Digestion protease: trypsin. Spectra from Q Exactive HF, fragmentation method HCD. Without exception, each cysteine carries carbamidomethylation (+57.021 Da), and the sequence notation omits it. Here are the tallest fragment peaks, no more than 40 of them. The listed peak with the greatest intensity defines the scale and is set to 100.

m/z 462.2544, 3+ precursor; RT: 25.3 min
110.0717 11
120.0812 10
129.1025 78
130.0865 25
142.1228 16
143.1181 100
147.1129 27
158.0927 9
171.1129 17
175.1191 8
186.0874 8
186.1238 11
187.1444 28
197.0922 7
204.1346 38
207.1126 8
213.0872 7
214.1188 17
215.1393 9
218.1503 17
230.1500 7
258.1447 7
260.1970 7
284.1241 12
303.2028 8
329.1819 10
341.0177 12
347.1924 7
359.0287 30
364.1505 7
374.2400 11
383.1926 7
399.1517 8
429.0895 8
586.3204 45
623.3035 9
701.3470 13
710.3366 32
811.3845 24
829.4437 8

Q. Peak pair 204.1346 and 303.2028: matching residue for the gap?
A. The two peaks differ by 99.0682; this matches valine (V), residue mass 99.0684.

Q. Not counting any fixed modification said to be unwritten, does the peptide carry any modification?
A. Modifications to report: none.

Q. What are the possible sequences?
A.
#1 GIVNATKDPDAVGK	99%

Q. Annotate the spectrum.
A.
m/z 143.1181: a2+
m/z 129.1025: y1-H2O+
m/z 586.3204: y6+
m/z 204.1346: y2+
m/z 147.1129: y1+
m/z 130.0865: y1-NH3+
m/z 171.1129: b2+
m/z 214.1188: internal VN
m/z 701.3470: y7+
m/z 284.1241: internal PDA
m/z 186.1238: y2-H2O+
m/z 374.2400: y4+
m/z 158.0927: internal NA-CO
m/z 303.2028: y3+
m/z 399.1517: internal DPDA
m/z 186.0874: internal NA
m/z 829.4437: y8+
m/z 383.1926: internal PDAV
m/z 213.0872: internal DP
m/z 230.1500: internal TK

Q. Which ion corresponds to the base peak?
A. m/z 143.1181 is due to a2+, that is, the first 2 residues (GI), charge 1+, minus CO.

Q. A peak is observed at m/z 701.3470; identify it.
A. The ion y7+ accounts for m/z 701.3470: the last 7 residues (DPDAVGK), charge 1+.

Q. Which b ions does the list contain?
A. b2.

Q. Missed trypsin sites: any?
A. The chain stayed uncut after K7, which makes 1.